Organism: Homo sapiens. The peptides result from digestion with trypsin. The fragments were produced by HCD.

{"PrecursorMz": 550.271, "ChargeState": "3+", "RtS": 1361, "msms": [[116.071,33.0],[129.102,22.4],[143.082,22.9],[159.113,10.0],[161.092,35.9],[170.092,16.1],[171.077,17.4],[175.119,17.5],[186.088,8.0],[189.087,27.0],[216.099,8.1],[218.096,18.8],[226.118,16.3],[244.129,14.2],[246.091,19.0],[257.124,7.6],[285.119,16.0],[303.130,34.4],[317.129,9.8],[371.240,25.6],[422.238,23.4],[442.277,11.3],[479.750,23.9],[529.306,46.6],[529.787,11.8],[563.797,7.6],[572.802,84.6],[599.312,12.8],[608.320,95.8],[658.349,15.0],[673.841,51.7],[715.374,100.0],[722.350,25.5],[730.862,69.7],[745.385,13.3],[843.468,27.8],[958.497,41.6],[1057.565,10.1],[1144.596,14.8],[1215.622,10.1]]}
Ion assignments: y1 +R at 175.119; y3 +PV at 371.240; y4 +A at 442.277; y5 +S at 529.306; y6 +E at 658.349; y7 +G at 715.374; y8 +K at 843.468; y8^2+ at 422.238; y9 +D at 958.497; y9^2+ at 479.750; y10 +V at 1057.565; y11 +S at 1144.596; y11^2+ at 572.802; y12 +A at 1215.622; y12^2+ at 608.320; y13^2+ +M at 673.841; y14^2+ +N at 730.862; b2 +ST at 189.087; b3 +N at 303.130; y11-H2O^2+ at 563.797; y12-H2O^2+ at 599.312; y14-NH3^2+ at 722.350; b2-H2O at 171.077; b3-H2O at 285.119; a2 at 161.092; internal TN at 216.099; internal NM-CO at 218.096; internal DK at 244.129; internal NM at 246.091; internal NMA at 317.129
Top hit: STNMASVDKGESAPVR - high, 99%
Modifications: none | Chemical formula: C66H113N21O26S | Cleavages seen: 13 of 15 | Source protein: Histone-lysine N-methyltransferase SETDB1 (SETDB1, Q15047) | Species: Homo sapiens | Neutral mass: 1647.791 Da | Order not shown by the fragments: S1-T2, P14-V15